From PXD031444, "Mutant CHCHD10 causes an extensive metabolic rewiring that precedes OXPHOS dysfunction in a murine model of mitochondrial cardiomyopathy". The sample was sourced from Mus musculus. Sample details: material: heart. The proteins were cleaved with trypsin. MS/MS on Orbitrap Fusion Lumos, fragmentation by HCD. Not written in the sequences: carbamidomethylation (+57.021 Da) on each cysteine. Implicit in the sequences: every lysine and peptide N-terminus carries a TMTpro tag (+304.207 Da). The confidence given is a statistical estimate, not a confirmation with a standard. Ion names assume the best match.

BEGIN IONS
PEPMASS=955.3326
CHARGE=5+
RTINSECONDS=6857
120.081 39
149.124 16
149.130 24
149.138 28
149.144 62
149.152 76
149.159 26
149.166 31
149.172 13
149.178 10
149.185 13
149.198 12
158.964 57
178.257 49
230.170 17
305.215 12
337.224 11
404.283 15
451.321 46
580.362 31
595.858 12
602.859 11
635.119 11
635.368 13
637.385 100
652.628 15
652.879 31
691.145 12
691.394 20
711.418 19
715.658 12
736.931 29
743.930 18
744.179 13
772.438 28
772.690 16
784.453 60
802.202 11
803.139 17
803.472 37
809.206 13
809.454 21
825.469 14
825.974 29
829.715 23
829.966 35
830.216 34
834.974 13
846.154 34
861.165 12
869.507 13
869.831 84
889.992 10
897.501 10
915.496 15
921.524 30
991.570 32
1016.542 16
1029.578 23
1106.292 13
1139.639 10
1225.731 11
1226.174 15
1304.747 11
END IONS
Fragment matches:
- 637.39: y3
- 784.45: y4
- 451.32: y1
- 120.08: F immonium
- 580.36: y2
- 711.42: b7^2
- 1016.54: y6
- 404.28: b1
- 915.50: y5
- 825.47: b9^2
- 305.22: tag ion
- 889.99: b10^2
Possible identities:
- VNVKNEEIDEM(ox)IKEAPGPINFTVFLTMFGEK | highly likely
Mods: oxidation on M11; Formula: C192[13C]28H351N41[15N]8O62S2; Calculated mass: 4771.5963 Da; Precursor mass error: +6.4 ppm; Intensity explained: 24%; Cleavages seen: 10 of 30; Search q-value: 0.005; Neutral mass: 4771.627 Da; Order taken from the database: N2-E7, I8-D9, M11-L25